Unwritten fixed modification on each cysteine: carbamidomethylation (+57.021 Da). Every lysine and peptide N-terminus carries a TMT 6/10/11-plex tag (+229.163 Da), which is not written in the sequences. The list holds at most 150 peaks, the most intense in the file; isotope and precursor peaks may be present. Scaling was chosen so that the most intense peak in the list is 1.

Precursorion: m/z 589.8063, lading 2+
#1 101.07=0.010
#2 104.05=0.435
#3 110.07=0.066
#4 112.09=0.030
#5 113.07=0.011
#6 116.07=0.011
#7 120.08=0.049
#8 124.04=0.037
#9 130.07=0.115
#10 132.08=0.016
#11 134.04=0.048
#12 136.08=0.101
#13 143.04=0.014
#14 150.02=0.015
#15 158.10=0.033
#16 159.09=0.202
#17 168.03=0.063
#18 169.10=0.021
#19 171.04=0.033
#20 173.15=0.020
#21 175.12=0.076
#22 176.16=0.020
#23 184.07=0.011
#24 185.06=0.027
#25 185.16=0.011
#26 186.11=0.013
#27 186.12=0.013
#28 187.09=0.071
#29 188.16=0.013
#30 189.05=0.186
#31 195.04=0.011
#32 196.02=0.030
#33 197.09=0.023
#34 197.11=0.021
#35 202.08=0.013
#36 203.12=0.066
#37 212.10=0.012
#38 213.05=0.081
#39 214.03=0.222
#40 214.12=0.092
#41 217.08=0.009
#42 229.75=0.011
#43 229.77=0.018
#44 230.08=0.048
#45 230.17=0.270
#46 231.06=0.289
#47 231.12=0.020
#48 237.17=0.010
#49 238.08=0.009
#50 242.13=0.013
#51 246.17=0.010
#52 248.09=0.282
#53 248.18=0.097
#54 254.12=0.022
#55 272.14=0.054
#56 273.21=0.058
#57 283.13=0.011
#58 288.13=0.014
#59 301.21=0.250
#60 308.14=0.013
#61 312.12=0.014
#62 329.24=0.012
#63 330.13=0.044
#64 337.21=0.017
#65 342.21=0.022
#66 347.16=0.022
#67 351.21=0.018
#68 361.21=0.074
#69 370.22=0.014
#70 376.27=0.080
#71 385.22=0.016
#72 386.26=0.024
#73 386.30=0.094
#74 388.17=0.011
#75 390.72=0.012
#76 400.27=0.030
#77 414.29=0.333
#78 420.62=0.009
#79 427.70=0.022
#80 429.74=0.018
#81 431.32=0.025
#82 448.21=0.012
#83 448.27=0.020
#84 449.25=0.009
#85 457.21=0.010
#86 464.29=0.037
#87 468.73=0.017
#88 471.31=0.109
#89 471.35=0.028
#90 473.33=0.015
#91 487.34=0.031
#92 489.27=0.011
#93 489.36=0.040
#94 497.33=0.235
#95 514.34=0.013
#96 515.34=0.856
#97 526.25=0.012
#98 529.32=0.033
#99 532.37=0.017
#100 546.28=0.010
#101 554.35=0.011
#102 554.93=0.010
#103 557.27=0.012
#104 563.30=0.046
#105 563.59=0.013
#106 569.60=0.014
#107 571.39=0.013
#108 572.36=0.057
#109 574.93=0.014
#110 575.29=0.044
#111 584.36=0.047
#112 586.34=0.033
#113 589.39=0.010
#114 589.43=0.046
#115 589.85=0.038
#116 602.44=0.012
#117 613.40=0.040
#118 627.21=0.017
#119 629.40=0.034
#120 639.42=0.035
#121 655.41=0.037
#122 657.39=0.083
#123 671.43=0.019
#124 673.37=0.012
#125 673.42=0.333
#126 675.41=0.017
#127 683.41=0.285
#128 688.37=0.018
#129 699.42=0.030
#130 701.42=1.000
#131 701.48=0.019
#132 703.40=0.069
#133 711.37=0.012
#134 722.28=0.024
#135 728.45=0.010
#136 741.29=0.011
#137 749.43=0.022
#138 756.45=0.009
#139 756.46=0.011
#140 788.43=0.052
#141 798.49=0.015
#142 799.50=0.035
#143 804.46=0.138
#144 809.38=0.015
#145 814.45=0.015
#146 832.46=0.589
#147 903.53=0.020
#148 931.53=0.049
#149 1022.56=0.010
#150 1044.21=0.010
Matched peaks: [(104.05, "imm(M)"), (134.04, "y1"), (159.09, "imm(W)"), (186.12, "internal-VN-CO"), (203.12, "internal-MV-CO"), (214.12, "internal-VN"), (230.08, "y2-H2O"), (230.17, "tag ion"), (231.06, "y2-NH3"), (231.12, "internal-MV"), (248.09, "y2"), (273.21, "a1"), (288.13, "internal-TW"), (301.21, "b1"), (330.13, "y3-NH3"), (347.16, "y3"), (386.30, "a2"), (414.29, "b2"), (487.34, "a3"), (497.33, "b3-H2O"), (515.34, "b3"), (673.42, "a4"), (683.41, "b4-H2O"), (701.42, "b4"), (804.46, "a5"), (814.45, "b5-H2O"), (832.46, "b5"), (903.53, "a6"), (931.53, "b6")]
Peptide call: AITWMVND, 0.99
Formula: C50[13C]4H84N11[15N]O15S | Backbone bonds with an ion: 7 of 7 | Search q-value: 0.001 | Neutral mass: 1177.598 Da

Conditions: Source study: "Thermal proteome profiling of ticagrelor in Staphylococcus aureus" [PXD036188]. Source species: Staphylococcus aureus. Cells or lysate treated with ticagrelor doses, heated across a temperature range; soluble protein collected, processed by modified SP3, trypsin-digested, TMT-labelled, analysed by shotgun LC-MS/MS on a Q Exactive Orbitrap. Sample details: tmt mix: ticagrelor doses and temperatures (2D thermal proteome profiling). Enzyme: trypsin. The mass spectrometer used for acquisition was Q Exactive.